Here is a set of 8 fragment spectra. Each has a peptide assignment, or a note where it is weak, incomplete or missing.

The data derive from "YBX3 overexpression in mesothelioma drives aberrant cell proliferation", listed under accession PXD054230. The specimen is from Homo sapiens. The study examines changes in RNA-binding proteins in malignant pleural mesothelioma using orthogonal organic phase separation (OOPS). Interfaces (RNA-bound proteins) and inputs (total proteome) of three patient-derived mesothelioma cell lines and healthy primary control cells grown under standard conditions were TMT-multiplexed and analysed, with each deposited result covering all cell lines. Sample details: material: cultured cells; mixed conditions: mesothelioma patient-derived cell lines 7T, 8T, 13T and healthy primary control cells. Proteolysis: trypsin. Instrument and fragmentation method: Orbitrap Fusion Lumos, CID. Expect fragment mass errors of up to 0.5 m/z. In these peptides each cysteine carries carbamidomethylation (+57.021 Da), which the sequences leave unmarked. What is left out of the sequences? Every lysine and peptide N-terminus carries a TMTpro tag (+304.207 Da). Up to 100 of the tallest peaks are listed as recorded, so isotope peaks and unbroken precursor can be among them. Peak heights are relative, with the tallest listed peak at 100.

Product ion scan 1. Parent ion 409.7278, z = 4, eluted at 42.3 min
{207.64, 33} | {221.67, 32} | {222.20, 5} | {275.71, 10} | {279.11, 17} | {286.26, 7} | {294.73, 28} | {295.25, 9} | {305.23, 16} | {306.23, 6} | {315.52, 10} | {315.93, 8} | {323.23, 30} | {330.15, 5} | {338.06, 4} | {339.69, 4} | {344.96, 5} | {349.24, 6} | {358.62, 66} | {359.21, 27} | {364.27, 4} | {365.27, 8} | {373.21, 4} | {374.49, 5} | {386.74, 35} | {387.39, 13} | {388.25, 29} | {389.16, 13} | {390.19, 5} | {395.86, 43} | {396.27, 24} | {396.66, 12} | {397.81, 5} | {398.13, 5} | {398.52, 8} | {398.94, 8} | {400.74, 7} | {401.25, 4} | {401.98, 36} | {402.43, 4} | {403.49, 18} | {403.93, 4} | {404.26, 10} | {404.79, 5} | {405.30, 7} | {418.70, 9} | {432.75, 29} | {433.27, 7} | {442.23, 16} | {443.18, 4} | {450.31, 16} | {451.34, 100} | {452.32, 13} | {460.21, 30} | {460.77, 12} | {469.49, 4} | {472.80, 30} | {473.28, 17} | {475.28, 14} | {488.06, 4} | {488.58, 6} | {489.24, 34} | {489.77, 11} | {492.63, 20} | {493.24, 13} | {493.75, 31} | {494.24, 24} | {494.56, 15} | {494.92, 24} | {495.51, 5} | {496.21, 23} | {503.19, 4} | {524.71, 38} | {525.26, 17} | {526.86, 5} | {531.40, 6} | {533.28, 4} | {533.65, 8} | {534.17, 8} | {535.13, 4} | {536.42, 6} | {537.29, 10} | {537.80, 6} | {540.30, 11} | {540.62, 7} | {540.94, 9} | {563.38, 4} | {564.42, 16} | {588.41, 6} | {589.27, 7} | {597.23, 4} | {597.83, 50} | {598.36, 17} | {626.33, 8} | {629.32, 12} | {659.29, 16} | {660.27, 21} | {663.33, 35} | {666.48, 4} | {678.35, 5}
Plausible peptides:
- HN[Deamidated]CFLAHK	secure
Mods: deamidation on N2
Calculated mass: 1634.8848 Da
Cleavages seen: 6 of 7
Source protein: Alpha-fetoprotein (AFP, P02771)
Neutral mass: 1634.882 Da
What each peak is:
451.34: y1+
597.83: y7++
524.71: b6++
386.74: y4++
489.24: b5++
221.67: b1++
460.21: y5++
432.75: b4++
359.21: b3++
659.29: y3+
442.23: b1+
452.32: y1+ M+1
540.30: y6++ or b2-NH3+
588.41: y2+
443.18: b1+ M+1

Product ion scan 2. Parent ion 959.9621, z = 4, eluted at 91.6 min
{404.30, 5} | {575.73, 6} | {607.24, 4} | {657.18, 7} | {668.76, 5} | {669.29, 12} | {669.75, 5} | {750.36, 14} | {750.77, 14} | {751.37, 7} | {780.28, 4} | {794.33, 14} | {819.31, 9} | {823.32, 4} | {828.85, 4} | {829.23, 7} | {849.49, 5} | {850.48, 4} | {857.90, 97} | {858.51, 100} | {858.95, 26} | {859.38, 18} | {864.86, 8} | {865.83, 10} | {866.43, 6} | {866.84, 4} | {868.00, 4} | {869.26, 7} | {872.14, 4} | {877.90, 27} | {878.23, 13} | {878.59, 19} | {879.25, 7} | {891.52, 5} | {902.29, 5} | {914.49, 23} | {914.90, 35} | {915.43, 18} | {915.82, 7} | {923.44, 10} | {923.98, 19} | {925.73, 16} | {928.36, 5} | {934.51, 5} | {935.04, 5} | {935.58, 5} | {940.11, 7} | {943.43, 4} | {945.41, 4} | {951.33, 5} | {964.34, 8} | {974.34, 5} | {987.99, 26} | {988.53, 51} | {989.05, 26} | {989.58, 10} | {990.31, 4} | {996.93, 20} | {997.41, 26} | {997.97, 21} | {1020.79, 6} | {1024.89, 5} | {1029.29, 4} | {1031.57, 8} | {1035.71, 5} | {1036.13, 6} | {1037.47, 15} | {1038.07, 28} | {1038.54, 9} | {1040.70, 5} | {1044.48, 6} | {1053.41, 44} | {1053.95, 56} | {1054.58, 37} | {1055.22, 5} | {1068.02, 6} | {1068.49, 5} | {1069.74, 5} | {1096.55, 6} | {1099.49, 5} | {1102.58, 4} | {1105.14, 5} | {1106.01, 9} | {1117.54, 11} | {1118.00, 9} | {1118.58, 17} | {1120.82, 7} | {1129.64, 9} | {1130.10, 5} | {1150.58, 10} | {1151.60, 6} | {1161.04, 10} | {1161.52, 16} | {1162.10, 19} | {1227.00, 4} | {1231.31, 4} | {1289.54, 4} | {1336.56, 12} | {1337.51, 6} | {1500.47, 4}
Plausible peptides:
- VDSDDQWGEYSCVFLPEPM[Oxidation]GTANIQLHGPPR isolated at M+1	uncertain
Neutral mass: 3835.819 Da (M+1 peak)
What each peak is:
1053.95: b15++
750.77: y20+++ or b10++
1336.56: b9+
1150.58: b7+
865.83: y16++
1031.57: y9+
964.34: b6+
1337.51: b9+ M+1
1151.60: b7+ M+1
404.30: b1+
1102.58: y10+

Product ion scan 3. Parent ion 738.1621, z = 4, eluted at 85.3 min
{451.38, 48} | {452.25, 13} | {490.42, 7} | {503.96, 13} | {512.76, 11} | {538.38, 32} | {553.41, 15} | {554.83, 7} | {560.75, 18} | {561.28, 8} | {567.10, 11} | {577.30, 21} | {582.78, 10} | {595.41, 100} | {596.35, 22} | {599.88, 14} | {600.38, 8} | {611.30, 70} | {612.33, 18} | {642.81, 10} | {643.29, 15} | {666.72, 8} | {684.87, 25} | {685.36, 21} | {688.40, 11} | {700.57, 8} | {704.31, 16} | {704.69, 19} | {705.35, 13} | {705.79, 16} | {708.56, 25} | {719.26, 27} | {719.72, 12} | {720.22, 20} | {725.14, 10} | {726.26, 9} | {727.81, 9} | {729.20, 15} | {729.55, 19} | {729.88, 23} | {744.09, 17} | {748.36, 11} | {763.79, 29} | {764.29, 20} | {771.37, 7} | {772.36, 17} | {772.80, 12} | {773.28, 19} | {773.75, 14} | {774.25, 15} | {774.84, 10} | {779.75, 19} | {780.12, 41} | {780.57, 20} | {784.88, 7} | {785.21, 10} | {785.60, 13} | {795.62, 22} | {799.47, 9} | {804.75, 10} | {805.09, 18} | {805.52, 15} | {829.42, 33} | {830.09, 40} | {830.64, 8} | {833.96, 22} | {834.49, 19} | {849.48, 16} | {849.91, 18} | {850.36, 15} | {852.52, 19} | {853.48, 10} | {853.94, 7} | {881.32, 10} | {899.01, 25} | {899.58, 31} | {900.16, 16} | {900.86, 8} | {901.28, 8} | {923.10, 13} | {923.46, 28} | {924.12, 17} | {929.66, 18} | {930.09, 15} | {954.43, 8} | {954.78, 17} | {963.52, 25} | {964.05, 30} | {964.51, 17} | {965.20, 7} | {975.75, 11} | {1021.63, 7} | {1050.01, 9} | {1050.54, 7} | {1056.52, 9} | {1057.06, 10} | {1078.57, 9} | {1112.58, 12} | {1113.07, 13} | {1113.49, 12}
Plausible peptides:
- QKGADFLVTEVEN[Deamidated]GGSLGSK	probable
Mods: deamidation on N13
Calculated mass: 2948.6277 Da
Cleavages seen: 8 of 19
Source protein: Pyruvate kinase PKM (PKM, P14618)
Neutral mass: 2948.619 Da
What each peak is:
595.41: y3+
451.38: y1+
538.38: y2+
708.56: y4+
596.35: y3+ M+1
795.62: y5+
852.52: y6+
452.25: y1+ M+1
853.48: y6+ M+1
785.21: b9++
554.83: b5++

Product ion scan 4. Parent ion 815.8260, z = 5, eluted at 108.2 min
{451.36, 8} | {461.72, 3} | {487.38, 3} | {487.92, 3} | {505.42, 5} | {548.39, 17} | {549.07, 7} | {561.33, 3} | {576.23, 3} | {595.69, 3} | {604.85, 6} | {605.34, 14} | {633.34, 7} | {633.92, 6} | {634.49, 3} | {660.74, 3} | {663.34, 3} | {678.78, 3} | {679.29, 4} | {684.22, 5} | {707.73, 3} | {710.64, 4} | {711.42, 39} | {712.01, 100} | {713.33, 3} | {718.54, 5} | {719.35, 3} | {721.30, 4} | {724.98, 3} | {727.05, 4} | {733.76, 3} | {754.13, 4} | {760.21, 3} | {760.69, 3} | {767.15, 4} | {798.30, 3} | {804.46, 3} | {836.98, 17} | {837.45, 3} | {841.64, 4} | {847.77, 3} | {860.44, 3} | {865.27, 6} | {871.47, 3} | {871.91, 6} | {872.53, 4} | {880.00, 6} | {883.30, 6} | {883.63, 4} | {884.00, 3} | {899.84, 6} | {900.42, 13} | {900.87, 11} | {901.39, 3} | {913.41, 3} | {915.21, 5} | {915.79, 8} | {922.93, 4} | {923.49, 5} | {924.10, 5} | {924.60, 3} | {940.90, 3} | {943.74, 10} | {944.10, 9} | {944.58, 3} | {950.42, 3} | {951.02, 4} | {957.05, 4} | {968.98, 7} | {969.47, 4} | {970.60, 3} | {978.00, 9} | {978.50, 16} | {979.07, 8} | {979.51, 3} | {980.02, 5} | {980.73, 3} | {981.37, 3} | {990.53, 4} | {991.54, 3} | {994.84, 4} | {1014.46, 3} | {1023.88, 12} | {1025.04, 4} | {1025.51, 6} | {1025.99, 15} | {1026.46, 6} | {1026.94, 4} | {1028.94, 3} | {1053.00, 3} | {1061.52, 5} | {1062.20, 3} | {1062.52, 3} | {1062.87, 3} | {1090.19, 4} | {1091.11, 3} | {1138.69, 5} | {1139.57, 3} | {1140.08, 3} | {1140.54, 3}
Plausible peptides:
- NMITGTSQADCAVLIVAAGVGEFEAGISKN[Deamidated]GQTR	uncertain
Neutral mass: 4074.094 Da
What each peak is:
548.39: y7++
978.50: y16++
1025.99: b17++
900.42: y14++
576.23: y5+
663.34: b3+

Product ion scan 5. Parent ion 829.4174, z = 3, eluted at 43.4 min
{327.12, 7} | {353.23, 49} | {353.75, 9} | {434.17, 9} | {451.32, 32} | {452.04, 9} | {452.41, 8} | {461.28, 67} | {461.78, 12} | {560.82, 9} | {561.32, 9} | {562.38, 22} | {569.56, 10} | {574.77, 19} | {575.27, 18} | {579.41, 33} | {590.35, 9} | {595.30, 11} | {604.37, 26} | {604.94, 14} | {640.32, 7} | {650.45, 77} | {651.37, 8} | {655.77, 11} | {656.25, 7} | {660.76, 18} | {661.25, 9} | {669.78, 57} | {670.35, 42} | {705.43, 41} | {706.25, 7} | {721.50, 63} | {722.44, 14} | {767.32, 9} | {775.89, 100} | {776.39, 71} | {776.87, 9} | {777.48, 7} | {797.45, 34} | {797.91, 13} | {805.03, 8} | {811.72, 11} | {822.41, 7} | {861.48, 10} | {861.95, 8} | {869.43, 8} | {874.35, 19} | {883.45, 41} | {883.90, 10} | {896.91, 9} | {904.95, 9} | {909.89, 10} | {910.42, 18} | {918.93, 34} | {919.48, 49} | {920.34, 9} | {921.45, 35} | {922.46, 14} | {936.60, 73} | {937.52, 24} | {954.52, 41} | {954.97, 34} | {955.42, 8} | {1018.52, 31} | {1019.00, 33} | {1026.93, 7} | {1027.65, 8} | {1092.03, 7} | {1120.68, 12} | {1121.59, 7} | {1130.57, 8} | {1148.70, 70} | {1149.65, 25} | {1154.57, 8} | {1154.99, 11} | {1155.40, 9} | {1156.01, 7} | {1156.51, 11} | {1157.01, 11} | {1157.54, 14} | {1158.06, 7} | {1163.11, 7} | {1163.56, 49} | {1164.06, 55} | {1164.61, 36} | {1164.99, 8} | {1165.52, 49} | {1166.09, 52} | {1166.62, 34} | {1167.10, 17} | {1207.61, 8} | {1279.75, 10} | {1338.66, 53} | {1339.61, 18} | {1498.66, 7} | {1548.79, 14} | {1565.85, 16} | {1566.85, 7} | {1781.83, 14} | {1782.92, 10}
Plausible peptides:
- ERN[Deamidated]TDQASMPDNTAAQK	probable
Mods: deamidation on N3
Calculated mass: 2485.2364 Da
Cleavages seen: 13 of 16
Neutral mass: 2485.230 Da
What each peak is:
775.89: b11++
650.45: y3+
936.60: y6+
1148.70: y8+
461.28: b5++
721.50: y4+
669.78: b9++
1338.66: b9+
353.23: b3++
954.52: b15++
705.43: b3+
883.45: b13++
921.45: b5+
918.93: b14++
579.41: y2+
451.32: y1+
1018.52: b16++
604.37: b8++
1149.65: y8+ M+1
937.52: y6+ M+1
562.38: a2+ or y2-NH3+
574.77: y8++
1339.61: b9+ M+1
1565.85: y12+
1548.79: y12-NH3+
722.44: y4+ M+1
922.46: b5+ M+1
1781.83: y14+
1120.68: b7+
595.30: b8-H2O++
1782.92: y14+ M+1
1279.75: y9+
434.17: b1+
560.82: b7++
590.35: b2+
1207.61: b8+
1130.57: y8-H2O+
651.37: y3+ M+1
1121.59: b7+ M+1
1566.85: y12+ M+1
1026.93: y16++
640.32: y9++
822.41: y5+
706.25: b3+ M+1

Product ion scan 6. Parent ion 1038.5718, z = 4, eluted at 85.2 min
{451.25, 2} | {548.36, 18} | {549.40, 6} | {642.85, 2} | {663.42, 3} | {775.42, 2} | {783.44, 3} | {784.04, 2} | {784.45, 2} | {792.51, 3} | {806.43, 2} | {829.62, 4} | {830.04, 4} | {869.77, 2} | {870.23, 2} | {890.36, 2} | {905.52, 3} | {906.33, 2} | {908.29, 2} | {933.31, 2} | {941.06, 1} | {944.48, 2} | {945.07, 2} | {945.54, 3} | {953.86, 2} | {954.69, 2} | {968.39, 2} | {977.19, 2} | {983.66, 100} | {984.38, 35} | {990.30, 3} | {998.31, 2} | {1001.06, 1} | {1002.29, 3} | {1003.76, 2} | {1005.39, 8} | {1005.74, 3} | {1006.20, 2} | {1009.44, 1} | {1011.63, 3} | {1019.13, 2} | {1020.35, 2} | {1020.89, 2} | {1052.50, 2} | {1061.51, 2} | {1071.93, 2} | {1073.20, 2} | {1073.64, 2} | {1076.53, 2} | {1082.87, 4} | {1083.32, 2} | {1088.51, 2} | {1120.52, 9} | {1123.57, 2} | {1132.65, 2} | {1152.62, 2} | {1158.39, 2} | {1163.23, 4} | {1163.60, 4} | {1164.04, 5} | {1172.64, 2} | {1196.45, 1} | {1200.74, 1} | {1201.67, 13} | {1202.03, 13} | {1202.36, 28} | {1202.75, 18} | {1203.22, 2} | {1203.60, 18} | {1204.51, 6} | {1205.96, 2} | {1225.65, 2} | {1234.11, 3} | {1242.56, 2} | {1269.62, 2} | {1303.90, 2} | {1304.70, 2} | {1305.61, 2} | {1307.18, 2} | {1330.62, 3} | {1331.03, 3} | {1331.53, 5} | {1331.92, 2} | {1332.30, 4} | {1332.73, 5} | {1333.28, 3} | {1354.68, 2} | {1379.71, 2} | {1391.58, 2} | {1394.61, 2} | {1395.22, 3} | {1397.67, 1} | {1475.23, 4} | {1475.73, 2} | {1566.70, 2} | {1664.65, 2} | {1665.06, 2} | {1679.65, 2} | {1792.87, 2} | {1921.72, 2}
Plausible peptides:
- GITVTAYSPLGSPDRPWAKPEDPSLLEDPK isolated at M+2	probable
Mods: only the fixed ones
Calculated mass: 4148.2615 Da
Cleavages seen: 5 of 29
Neutral mass: 4150.258 Da (M+2 peak)
What each peak is:
983.66: b22+++
1202.36: y8+
548.36: y2+
1201.67: b28+++
549.40: y2+ M+1
905.52: y5+
792.51: y4+
663.42: y3+
1088.51: y7-NH3+
906.33: y5+ M+1

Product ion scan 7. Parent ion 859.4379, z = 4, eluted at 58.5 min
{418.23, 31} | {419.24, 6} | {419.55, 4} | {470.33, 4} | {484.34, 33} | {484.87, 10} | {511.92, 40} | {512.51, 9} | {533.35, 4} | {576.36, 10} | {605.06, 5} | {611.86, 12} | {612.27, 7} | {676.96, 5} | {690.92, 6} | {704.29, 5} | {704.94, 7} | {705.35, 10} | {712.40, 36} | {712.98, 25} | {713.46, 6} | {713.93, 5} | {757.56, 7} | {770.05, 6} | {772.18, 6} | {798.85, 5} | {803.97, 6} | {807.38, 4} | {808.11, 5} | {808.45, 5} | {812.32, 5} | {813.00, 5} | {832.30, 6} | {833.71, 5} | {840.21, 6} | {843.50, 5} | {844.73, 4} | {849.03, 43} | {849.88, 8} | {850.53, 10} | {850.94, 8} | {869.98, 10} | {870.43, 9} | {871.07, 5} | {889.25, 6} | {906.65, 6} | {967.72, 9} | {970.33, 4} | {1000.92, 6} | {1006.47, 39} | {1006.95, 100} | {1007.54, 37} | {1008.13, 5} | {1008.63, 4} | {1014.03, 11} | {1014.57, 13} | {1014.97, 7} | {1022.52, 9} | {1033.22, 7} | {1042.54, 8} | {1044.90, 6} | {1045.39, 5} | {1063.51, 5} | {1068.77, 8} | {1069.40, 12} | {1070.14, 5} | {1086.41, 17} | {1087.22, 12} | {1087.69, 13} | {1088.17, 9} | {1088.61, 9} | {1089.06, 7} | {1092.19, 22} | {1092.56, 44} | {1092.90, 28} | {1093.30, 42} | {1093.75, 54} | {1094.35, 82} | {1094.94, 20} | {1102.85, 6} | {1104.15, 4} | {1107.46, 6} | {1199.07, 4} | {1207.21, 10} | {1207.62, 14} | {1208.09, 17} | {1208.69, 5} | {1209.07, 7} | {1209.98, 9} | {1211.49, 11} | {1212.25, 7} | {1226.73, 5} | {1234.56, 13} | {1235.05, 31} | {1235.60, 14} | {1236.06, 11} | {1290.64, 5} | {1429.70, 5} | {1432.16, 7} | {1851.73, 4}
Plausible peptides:
- KTEPSAWSQDTGDANTN[Deamidated]GKDWGR	probable
Mods: deamidation on N17
Calculated mass: 3433.7320 Da
Cleavages seen: 13 of 22
Source protein: Protein LYRIC (MTDH, Q86UE4)
Neutral mass: 3433.722 Da
What each peak is:
849.03: y13++
511.92: y6++
1006.47: b13++
712.40: y10++
484.34: b3++
418.23: y3+
1235.05: y20++
1235.60: b18++
1087.69: b22+++
611.86: b6++
1014.03: y16++
1207.21: b17++
576.36: b5++
705.35: b7++
869.98: b10++
967.72: b3+
1022.52: y6+
419.24: y3+ M+1
906.65: y14++
770.05: y11++
533.35: y4+

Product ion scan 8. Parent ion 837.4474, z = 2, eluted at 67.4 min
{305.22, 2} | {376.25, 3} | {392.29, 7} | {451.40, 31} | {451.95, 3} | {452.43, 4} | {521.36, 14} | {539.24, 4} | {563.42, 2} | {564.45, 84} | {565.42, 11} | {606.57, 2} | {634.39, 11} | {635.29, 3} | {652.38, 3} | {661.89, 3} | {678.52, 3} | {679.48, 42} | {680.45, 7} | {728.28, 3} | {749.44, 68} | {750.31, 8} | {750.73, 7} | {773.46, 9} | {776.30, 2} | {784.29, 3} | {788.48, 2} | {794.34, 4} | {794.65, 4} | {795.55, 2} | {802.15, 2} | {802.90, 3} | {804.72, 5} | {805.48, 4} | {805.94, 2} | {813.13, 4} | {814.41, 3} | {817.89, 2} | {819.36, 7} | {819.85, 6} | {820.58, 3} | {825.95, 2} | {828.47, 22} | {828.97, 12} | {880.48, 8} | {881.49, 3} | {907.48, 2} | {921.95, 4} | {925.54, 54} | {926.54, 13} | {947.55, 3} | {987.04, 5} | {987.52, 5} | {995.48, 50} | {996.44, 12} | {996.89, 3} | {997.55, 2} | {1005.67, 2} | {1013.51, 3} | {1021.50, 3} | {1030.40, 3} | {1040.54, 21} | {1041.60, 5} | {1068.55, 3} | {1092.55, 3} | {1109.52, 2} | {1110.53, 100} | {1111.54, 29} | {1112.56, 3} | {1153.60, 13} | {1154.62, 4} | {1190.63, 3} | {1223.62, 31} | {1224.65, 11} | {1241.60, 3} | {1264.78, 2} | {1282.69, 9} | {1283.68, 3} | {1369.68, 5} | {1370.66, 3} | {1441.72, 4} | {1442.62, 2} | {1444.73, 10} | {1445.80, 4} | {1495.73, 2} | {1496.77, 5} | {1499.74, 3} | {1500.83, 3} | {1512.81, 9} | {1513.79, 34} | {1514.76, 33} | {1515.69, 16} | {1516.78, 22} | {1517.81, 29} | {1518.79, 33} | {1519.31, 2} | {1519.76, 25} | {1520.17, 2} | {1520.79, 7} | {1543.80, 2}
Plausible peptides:
- SEIDMN[Deamidated]DIK	secure
Mods: deamidation on N6
Calculated mass: 1672.8839 Da
Cleavages seen: 8 of 8
Source protein: Annexin A1 (ANXA1, P04083)
Neutral mass: 1672.880 Da
What each peak is:
1110.53: b7+
564.45: y2+
749.44: b4+
925.54: y5+
995.48: b6+
679.48: y3+
451.40: y1+
1223.62: b8+
1111.54: b7+ M+1
828.47: p-H2O++
1040.54: y6+
521.36: b2+
1153.60: y7+
926.54: y5+ M+1
996.44: b6+ M+1
565.42: y2+ M+1
634.39: b3+
1224.65: b8+ M+1
1282.69: y8+
750.31: b4+ M+1
880.48: b5+
680.45: y3+ M+1
392.29: b1+
1041.60: y6+ M+1
1154.62: y7+ M+1
635.29: b3+ M+1
1283.68: y8+ M+1
881.49: b5+ M+1
1092.55: b7-H2O+
1264.78: y8-H2O+
907.48: y5-H2O+